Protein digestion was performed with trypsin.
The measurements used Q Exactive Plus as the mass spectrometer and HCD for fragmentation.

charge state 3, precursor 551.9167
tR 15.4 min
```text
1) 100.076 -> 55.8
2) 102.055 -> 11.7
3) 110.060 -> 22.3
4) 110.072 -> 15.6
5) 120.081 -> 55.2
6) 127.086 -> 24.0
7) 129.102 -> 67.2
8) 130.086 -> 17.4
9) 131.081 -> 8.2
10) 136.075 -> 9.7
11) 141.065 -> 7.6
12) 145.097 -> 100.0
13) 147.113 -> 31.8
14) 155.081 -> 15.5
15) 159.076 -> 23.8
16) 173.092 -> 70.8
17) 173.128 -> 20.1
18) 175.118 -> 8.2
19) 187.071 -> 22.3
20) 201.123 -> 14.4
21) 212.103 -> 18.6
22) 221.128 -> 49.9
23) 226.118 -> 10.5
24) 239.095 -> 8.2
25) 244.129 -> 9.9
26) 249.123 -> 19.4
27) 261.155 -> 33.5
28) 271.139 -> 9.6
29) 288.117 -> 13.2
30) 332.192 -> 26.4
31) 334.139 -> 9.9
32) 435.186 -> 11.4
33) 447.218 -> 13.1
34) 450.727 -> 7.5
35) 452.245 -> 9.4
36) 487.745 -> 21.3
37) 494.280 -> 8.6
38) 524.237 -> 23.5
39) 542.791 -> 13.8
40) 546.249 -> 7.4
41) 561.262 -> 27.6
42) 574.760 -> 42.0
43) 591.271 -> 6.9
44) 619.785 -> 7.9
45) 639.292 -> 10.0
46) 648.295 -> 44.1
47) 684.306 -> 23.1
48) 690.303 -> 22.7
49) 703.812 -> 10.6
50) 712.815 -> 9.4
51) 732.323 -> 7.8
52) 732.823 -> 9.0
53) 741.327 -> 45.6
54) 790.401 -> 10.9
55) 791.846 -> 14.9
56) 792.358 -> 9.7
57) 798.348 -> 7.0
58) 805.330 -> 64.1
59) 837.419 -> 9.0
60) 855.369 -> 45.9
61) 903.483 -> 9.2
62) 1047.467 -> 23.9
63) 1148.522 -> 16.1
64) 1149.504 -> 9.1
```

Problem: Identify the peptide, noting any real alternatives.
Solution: ATGEFTK(gg)DENDANK
Reliability: 99%

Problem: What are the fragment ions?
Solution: 102.055 is immonium E; 120.081 is immonium F; 129.102 is y1-H2O; 130.086 is y1-NH3; 131.081 is y2++; 141.065 is int. TG-H2O; 145.097 is a2; 147.113 is y1; 155.081 is b2-H2O; 159.076 is int. TG; 173.092 is b2; 187.071 is int. GE; 212.103 is b3-H2O; 221.128 is int. FT-CO; 244.129 is y2-NH3; 249.123 is int. FT; 261.155 is y2; 288.117 is int. TGE; 332.192 is y3; 334.139 is int. GEF; 435.186 is int. TGEF; 447.218 is y4; 524.237 is y8++; 561.262 is y5; 574.760 is y9++; 639.292 is y10-H2O++; 648.295 is y10++; 690.303 is y6; 703.812 is y11-H2O++; 712.815 is y11++; 732.323 is y12-H2O++; 732.823 is y12-H2O++ isotope; 741.327 is y12++; 791.846 is y13++; 805.330 is y7; 1047.467 is y8; 1148.522 is y9

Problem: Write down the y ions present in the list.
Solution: y1, y2, y3, y4, y5, y6, y7, y8, y9, y10, y11, y12 and y13.

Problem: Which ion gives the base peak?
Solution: Peak m/z 145.097 -> a2: the first 2 residues (AT), charge 1+, minus CO.

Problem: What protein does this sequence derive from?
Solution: Coatomer subunit beta-1 (At4g31480, Q9SV21), residues 700 to 713 (other genes whose proteins hold it: 1).